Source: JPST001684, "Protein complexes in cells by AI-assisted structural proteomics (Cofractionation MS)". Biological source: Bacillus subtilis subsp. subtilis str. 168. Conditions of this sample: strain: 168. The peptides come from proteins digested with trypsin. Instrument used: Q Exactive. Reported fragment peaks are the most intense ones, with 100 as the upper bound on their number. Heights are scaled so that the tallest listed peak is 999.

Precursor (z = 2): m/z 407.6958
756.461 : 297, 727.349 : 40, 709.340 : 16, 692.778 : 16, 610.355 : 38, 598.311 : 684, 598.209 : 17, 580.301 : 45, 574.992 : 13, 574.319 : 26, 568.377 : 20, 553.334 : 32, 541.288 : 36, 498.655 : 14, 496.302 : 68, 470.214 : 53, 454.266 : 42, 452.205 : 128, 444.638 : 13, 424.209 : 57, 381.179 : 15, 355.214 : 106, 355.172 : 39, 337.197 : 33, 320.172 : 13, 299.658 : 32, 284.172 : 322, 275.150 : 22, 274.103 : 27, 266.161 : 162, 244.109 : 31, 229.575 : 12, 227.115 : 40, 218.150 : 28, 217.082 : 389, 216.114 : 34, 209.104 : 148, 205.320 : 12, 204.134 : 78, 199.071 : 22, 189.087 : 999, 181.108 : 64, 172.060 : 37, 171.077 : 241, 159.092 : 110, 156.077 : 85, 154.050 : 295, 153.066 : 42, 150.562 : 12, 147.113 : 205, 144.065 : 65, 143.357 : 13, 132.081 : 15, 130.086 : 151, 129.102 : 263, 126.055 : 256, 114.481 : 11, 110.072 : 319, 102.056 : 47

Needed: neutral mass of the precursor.
Taking the proton mass 1.00728 off the m/z and then multiplying by 2 gives 813.377 Da.

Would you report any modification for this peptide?
No, none to report.

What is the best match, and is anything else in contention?
SEGWAHK [99%]

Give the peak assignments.
102.056 [imm E], 110.072 [imm H], 129.102 [y1-H2O], 130.086 [y1-NH3], 147.113 [y1], 159.092 [imm W], 181.108 [internal AH-CO], 189.087 [a2], 199.071 [b2-H2O], 209.104 [internal AH], 216.114 [internal GW-CO], 217.082 [b2], 244.109 [internal GW], 266.161 [y2-H2O], 274.103 [b3], 284.172 [y2], 299.658 [y5++], 337.197 [y3-H2O], 355.172 [y6-H2O++], 452.205 [internal GWAH], 541.288 [y4], 598.311 [y5], 709.340 [y6-H2O], 727.349 [y6]

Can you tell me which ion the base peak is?
m/z 189.087: a2, the first 2 residues (SE), charge 1+, minus CO.